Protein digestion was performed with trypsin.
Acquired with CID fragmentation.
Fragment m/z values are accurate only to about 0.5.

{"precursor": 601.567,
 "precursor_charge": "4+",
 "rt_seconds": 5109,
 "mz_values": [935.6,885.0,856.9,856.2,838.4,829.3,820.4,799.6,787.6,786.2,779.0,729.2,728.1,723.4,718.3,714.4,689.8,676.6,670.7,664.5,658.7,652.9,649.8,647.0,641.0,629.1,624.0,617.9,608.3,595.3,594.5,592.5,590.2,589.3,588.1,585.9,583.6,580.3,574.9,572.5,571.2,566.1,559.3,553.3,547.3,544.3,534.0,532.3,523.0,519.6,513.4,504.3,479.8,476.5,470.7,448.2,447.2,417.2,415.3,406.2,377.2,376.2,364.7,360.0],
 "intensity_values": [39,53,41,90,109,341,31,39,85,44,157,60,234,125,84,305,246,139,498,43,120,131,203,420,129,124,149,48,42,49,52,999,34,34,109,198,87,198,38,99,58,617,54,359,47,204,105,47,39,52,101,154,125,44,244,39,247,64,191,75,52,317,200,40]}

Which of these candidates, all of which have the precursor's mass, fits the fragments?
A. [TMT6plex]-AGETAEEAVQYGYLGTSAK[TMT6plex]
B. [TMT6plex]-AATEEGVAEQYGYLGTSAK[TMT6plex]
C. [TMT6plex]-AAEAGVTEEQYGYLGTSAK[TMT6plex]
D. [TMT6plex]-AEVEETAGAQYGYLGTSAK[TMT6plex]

Option C, [TMT6plex]-AAEAGVTEEQYGYLGTSAK[TMT6plex]. Matched b and y fragment ions: 7 for A, 7 for B, 13 for C and 7 for D.

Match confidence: 0.99
Explained peaks:
829.3: b7
376.2: y1
447.2: y2
689.8: b11^2
728.1: b6
544.3: b9^2 or a4
723.4: y11^2
629.1: b5
658.7: y10^2
838.4: y13^2
534.0: y3
513.4: y8^2
856.2: b14^2
718.3: b12^2
729.2: b6 isotope
885.0: b15^2
377.2: y1 isotope
608.3: b10^2
448.2: y2 isotope